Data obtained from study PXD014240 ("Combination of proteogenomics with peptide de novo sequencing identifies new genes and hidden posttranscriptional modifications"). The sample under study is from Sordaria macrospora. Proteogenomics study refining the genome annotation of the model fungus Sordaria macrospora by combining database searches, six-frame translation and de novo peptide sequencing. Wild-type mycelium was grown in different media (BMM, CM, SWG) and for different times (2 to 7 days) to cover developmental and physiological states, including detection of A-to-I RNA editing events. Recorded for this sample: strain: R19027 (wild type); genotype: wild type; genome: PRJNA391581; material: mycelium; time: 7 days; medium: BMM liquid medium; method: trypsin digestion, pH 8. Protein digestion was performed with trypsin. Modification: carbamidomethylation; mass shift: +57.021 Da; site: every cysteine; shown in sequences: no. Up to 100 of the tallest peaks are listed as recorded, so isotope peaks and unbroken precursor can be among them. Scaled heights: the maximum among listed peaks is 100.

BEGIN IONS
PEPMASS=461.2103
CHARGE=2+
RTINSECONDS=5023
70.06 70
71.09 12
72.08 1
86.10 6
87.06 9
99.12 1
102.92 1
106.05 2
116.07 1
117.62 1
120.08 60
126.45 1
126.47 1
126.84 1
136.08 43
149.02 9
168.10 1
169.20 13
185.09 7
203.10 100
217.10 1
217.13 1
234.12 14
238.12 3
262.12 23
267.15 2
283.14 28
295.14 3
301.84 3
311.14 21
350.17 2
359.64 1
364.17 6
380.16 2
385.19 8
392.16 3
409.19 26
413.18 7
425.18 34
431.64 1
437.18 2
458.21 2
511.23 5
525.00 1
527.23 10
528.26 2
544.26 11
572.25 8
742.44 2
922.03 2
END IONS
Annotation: 106.05 y1+, 203.10 y2+, 350.17 y3+, 311.14 b2+, 425.18 b3+, 572.25 b4+, 185.09 y2-H2O+, 283.14 a2+, 544.26 a4+, 234.12 internal FN-CO, 262.12 internal FN, 267.15 internal FF-CO, 295.14 internal FF, 409.19 internal FNF, 70.06 imm. P, 87.06 imm. N, 120.08 imm. F, 136.08 imm. Y
Best candidate: YFNFFPS (highly likely, 95%)
Mods: none; Chemical formula: C48H56N8O11; Calculated mass: 920.4069 Da; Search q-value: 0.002; Taxon: Sordaria macrospora; Precursor neutral mass: 920.406 Da; Cleavage: one end was not made by the enzyme